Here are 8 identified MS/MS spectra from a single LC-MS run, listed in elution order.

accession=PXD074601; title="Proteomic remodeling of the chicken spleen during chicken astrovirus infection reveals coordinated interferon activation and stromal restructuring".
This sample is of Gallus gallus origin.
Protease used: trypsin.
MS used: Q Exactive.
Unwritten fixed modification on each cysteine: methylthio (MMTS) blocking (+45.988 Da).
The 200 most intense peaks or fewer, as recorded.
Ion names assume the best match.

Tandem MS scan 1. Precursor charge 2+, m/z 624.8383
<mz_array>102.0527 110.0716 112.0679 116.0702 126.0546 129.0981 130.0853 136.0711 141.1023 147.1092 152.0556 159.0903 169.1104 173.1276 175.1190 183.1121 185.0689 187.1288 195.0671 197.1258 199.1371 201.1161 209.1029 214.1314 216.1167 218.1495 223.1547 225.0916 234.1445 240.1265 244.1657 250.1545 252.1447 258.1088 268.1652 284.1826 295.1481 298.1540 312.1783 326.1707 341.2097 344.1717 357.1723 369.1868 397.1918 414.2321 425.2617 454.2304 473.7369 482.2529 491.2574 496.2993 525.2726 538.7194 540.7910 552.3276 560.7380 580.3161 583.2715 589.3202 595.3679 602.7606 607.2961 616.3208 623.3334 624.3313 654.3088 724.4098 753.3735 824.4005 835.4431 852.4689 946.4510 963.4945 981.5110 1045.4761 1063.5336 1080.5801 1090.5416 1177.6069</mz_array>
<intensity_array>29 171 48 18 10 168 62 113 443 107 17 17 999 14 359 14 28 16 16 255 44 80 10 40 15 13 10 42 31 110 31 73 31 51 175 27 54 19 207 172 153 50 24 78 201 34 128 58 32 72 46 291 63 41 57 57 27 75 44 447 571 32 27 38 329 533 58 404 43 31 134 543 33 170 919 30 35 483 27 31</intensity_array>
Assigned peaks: 175.1190 -> y1; 312.1783 -> y2; 425.2617 -> y3; 496.2993 -> y4; 595.3679 -> y5; 724.4098 -> y6; 852.4689 -> y7; 981.5110 -> y8; 491.2574 -> y8²⁺; 1080.5801 -> y9; 540.7910 -> y9²⁺; 589.3202 -> y10²⁺; 268.1652 -> b3; 654.3088 -> b6; 753.3735 -> b7; 295.1481 -> y2-NH3; 835.4431 -> y7-NH3; 963.4945 -> y8-H2O; 482.2529 -> y8-H2O²⁺; 580.3161 -> y10-H2O²⁺; 250.1545 -> b3-H2O; 141.1023 -> a2; 616.3208 -> prec-NH3²⁺; 258.1088 -> internal EQ; 326.1707 -> internal PVE; 454.2304 -> internal PVEQ; 583.2715 -> internal PVEQE; 110.0716 -> imm H
Peptide call: APVEQEVAIHR [very strong, 99%]

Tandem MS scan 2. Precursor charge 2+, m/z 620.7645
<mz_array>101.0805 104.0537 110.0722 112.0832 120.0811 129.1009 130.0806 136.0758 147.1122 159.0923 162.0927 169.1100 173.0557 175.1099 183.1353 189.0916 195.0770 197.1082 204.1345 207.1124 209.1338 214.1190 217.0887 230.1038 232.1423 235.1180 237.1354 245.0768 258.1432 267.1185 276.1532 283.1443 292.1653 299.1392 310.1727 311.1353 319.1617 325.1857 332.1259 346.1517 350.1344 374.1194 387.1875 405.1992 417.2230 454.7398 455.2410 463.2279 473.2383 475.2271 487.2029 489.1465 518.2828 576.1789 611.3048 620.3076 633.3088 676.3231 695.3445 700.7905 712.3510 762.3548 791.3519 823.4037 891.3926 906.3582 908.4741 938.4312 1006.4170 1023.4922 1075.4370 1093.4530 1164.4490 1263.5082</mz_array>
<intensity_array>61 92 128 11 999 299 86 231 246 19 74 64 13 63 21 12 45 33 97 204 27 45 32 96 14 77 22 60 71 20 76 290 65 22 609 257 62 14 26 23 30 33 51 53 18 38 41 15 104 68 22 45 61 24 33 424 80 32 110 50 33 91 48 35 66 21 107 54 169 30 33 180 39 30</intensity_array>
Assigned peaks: 147.1122 -> y1; 276.1532 -> y2; 405.1992 -> y3; 518.2828 -> y4; 633.3088 -> y5; 762.3548 -> y6; 891.3926 -> y7; 1006.4170 -> y8; 1093.4530 -> y9; 350.1344 -> b3; 129.1009 -> y1-H2O; 258.1432 -> y2-H2O; 387.1875 -> y3-H2O; 1075.4370 -> y9-H2O; 332.1259 -> b3-H2O; 207.1124 -> a2; 374.1194 -> internal DEE; 487.2029 -> internal EEDL; 489.1465 -> internal DEED; 120.0811 -> imm F
Peptide call: FSDEEDLEEK [very strong, 99%]

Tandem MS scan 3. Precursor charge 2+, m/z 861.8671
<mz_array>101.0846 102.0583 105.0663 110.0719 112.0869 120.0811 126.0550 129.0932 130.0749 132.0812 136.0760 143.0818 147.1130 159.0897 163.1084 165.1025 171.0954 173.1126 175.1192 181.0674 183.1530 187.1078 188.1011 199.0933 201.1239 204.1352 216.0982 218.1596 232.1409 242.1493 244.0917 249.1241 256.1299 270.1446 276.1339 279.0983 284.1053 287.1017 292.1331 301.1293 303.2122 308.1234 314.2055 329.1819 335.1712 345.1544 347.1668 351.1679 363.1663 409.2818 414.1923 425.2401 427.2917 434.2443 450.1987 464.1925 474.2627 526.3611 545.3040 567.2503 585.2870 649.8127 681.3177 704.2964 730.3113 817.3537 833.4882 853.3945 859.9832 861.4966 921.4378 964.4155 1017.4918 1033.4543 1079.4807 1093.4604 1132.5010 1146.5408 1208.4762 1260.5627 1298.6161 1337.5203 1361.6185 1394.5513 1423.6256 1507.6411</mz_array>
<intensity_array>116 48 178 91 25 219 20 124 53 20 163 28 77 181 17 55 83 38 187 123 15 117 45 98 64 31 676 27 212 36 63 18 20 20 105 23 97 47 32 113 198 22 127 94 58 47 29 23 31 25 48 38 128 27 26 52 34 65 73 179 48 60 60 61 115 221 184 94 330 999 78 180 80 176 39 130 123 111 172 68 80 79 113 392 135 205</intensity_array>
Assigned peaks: 175.1192 -> y1; 232.1409 -> y2; 347.1668 -> y3; 567.2503 -> y5; 730.3113 -> y6; 817.3537 -> y7; 964.4155 -> y8; 1093.4604 -> y9; 1208.4762 -> y10; 1337.5203 -> y11; 1394.5513 -> y12; 1507.6411 -> y13; 216.0982 -> b2; 329.1819 -> b3; 188.1011 -> a2; 308.1234 -> internal SYG; 112.0869 -> imm R-NH3; 120.0811 -> imm F; 136.0760 -> imm Y
Peptide call: SQLGEDEFSYGYDGR [very strong, 99%]

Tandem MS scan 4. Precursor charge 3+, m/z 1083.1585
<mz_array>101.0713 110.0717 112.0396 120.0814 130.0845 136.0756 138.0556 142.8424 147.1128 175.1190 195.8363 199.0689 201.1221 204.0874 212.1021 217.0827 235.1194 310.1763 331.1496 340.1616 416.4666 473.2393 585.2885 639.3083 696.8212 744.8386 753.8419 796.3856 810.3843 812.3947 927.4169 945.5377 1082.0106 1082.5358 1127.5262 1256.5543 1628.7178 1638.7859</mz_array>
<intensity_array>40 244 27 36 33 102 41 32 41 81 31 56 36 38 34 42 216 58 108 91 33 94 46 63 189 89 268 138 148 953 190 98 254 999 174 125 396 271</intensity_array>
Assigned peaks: 147.1128 -> y1; 310.1763 -> y2; 473.2393 -> y3; 812.3947 -> y6; 927.4169 -> y7; 1127.5262 -> y9; 1628.7178 -> y14; 235.1194 -> b2; 639.3083 -> b12²⁺; 696.8212 -> b13²⁺; 753.8419 -> b14²⁺; 810.3843 -> b15²⁺; 130.0845 -> y1-NH3; 331.1496 -> b3-H2O; 744.8386 -> b14-H2O²⁺; 199.0689 -> internal TD-H2O; 201.1221 -> internal SL; 212.1021 -> internal PN; 217.0827 -> internal TD; 340.1616 -> internal PNQ; 585.2885 -> internal PSLATD; 101.0713 -> imm Q; 110.0717 -> imm H; 136.0756 -> imm Y
Peptide call: HPNKPSLATDSEDNIGADEESLDPNQYYK [strong, 90%]

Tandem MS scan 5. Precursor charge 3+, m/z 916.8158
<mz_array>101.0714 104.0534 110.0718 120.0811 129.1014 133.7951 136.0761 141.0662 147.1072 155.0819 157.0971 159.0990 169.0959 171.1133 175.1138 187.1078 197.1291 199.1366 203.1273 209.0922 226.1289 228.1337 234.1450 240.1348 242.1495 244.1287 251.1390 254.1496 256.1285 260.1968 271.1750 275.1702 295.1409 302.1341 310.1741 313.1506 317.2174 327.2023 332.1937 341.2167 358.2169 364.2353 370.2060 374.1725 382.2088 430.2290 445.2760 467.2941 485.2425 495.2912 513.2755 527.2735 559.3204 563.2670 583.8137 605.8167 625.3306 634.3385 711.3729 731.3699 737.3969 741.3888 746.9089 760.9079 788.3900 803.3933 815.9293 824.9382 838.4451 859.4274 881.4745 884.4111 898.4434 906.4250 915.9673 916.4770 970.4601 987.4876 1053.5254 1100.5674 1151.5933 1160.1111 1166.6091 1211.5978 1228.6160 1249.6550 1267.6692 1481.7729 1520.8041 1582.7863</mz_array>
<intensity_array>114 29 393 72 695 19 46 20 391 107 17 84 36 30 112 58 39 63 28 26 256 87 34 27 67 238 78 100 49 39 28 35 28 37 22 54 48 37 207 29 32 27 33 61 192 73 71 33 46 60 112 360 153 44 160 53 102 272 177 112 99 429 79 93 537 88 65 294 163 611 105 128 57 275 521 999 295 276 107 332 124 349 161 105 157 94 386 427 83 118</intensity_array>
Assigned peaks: 275.1702 -> y2; 332.1937 -> y3; 445.2760 -> y4; 559.3204 -> y5; 731.3699 -> y7; 788.3900 -> y8; 859.4274 -> y9; 987.4876 -> y10; 1100.5674 -> y11; 1228.6160 -> y12; 1481.7729 -> y15; 741.3888 -> y15²⁺; 1160.1111 -> y22²⁺; 187.1078 -> b2; 302.1341 -> b3; 430.2290 -> b4; 803.3933 -> b7; 1053.5254 -> b9; 1166.6091 -> b10; 583.8137 -> b10²⁺; 1267.6692 -> b11; 634.3385 -> b11²⁺; 711.3729 -> b13²⁺; 1520.8041 -> b14; 760.9079 -> b14²⁺; 824.9382 -> b15²⁺; 881.4745 -> b16²⁺; 129.1014 -> y1-H2O; 970.4601 -> y10-NH3; 485.2425 -> y10-H2O²⁺; 1211.5978 -> y12-NH3; 605.8167 -> y12-H2O²⁺; 1151.5933 -> y22-NH3²⁺; 169.0959 -> b2-H2O; 1249.6550 -> b11-H2O; 625.3306 -> b11-H2O²⁺; 815.9293 -> b15-H2O²⁺; 155.0819 -> internal PG; 157.0971 -> internal GV; 171.1133 -> internal LG; 228.1337 -> internal VQ; 242.1495 -> internal QL; 244.1287 -> internal DK; 254.1496 -> internal PGV; 256.1285 -> internal TPG; 341.2167 -> internal VQL; 364.2353 -> internal LHL; 370.2060 -> internal QLQ; 374.1725 -> internal PEF; 382.2088 -> internal PGVQ; 495.2912 -> internal PGVQL; 737.3969 -> internal PEFLHL; 101.0714 -> imm Q; 110.0718 -> imm H; 120.0811 -> imm F
Peptide call: VSDKPEFLHLTPGVQLQAGGDNLGQK [very strong, 99%]

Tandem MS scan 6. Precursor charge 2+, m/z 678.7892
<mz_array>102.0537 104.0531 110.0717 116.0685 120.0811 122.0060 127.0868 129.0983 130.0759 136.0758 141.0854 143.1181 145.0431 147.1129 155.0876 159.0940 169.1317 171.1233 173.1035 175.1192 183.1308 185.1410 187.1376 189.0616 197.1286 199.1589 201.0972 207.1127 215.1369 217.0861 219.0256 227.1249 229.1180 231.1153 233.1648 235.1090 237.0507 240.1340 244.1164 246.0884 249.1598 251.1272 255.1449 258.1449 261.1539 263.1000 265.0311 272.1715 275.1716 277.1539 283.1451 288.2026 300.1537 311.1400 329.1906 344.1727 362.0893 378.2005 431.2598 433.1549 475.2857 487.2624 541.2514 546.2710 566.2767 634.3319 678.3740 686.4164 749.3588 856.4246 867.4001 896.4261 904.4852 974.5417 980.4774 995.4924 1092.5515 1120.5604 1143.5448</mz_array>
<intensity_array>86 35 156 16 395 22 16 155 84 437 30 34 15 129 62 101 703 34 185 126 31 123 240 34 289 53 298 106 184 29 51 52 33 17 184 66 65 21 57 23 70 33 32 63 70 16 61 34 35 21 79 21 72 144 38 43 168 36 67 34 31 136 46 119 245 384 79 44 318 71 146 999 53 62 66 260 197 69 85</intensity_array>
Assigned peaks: 175.1192 -> y1; 272.1715 -> y2; 329.1906 -> y3; 487.2624 -> y5; 634.3319 -> y6; 749.3588 -> y7; 896.4261 -> y8; 995.4924 -> y9; 1092.5515 -> y10; 265.0311 -> b2; 255.1449 -> y2-NH3; 120.0811 -> imm F
Peptide call: CDPVFDFGTGPR [very strong, 99%]

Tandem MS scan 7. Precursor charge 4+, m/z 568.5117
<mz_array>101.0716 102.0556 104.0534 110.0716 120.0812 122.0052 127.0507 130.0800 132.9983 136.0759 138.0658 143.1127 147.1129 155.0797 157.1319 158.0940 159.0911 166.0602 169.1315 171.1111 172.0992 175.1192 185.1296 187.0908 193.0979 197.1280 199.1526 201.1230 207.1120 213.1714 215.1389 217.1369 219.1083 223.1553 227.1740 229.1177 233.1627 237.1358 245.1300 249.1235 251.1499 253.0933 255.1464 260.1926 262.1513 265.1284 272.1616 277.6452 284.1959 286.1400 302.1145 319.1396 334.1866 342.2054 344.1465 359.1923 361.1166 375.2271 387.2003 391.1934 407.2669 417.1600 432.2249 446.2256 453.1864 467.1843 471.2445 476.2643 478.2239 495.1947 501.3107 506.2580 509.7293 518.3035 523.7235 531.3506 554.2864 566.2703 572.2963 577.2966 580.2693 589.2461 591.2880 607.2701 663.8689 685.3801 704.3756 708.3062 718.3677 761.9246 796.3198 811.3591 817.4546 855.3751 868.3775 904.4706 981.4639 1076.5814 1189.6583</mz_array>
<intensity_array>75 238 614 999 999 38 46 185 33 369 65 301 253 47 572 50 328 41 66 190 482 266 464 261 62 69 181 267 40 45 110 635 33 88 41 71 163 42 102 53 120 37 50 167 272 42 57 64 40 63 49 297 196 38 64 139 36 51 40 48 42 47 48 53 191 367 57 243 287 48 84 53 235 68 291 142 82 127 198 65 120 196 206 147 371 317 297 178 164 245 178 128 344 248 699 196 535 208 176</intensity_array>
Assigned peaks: 175.1192 -> y1; 262.1513 -> y2; 391.1934 -> y3; 478.2239 -> y4; 607.2701 -> y5; 811.3591 -> y7; 868.3775 -> y8; 981.4639 -> y9; 245.1300 -> b2; 589.2461 -> b11²⁺; 158.0940 -> y1-NH3; 217.1369 -> a2; 284.1959 -> internal LLG; 286.1400 -> internal LDG; 102.0556 -> imm E; 104.0534 -> imm M; 110.0716 -> imm H; 120.0812 -> imm F; 159.0911 -> imm W
Peptide call: MLDGGHGAWDHLLGGFESESR [very strong, 99%]

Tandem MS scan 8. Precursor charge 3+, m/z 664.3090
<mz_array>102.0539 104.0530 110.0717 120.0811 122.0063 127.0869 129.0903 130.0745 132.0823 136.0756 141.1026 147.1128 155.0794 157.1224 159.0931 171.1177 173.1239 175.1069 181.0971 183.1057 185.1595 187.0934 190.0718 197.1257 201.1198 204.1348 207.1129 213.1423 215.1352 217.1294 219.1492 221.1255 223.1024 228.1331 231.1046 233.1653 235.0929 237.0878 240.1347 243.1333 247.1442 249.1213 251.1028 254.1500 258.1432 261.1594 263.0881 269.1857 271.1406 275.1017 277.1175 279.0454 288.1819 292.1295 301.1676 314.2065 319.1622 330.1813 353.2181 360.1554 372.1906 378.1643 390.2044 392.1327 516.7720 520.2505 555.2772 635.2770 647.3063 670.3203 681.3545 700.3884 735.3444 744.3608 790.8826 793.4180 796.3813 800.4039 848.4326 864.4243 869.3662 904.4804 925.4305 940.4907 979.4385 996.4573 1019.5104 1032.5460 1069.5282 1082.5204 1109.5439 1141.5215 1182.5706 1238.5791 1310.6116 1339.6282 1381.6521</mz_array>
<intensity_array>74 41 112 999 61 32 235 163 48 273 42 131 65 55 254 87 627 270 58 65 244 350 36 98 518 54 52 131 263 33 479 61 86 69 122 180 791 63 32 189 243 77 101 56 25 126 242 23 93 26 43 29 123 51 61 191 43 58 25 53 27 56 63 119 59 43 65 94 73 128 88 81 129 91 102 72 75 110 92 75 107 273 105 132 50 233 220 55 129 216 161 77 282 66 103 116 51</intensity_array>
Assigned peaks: 147.1128 -> y1; 681.3545 -> y5; 796.3813 -> y6; 925.4305 -> y7; 996.4573 -> y8; 1109.5439 -> y9; 555.2772 -> y9²⁺; 1238.5791 -> y10; 1339.6282 -> y11; 670.3203 -> y11²⁺; 800.4039 -> y13²⁺; 263.0881 -> b2; 392.1327 -> b3; 979.4385 -> y8-NH3; 735.3444 -> y12-NH3²⁺; 235.0929 -> a2; 360.1554 -> internal FTE-H2O; 372.1906 -> internal ELF-H2O; 378.1643 -> internal FTE; 390.2044 -> internal ELF; 102.0539 -> imm E; 120.0811 -> imm F; 136.0756 -> imm Y
Peptide call: CLELFTELAEDKENYK [very strong, 99%]